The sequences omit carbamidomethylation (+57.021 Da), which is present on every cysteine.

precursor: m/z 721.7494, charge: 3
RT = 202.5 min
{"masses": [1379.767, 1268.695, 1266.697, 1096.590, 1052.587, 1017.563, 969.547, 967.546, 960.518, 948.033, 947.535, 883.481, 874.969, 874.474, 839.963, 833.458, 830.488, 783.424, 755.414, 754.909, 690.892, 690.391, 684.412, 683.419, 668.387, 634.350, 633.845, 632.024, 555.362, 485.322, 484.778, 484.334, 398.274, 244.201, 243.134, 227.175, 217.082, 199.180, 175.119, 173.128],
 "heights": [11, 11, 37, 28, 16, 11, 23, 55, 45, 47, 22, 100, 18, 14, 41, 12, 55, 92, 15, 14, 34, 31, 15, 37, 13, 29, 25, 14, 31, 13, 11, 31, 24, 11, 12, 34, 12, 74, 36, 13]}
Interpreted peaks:
| m/z | ion |
|---|---|
| 883.481 | y_16++ |
| 783.424 | y_14++ |
| 830.488 | y_7+ |
| 967.546 | y_8+ |
| 948.033 | y_17++ isotope |
| 839.963 | y_15++ |
| 1266.697 | y_11+ |
| 683.419 | y_6+ |
| 175.119 | y_1+ |
| 690.892 | y_12++ isotope |
| 484.334 | y_4+ |
| 555.362 | y_5+ |
| 690.391 | y_12++ |
| 634.350 | y_11++ isotope |
| 1096.590 | y_9+ |
| 633.845 | y_11++ |
| 398.274 | b_3+ |
| 947.535 | y_17++ |
| 874.969 | y_16-NH3++ |
| 755.414 | y_13++ isotope |
| 874.474 | y_16-H2O++ |
| 632.024 | y_17+++ |
| 754.909 | y_13++ |
| 243.134 | EL internal |
| 1379.767 | y_12+ |
Rank 1: (carb)-ILKSLGELGLEHFQAPLVR (secure)
Modified residues: carbamylation on the N-terminus
Chemical formula: C99H163N27O27
Calculated monoisotopic mass: 2162.2212 Da
Intensity explained: 73%
Bonds covered: 14 of 18
From protein: Opioid growth factor receptor (OGFR, Q9NZT2)
Location: 216-234
Neutral mass: 2162.226 Da
Residues whose order the peaks leave open: I1-L2, G9-L10, P16-V18

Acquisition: The sample is from Homo sapiens. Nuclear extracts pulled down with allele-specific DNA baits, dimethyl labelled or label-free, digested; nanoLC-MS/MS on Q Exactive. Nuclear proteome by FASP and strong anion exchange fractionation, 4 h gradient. The sample: strain: LoVo. Cleaved with trypsin. Which fragmentation method? HCD.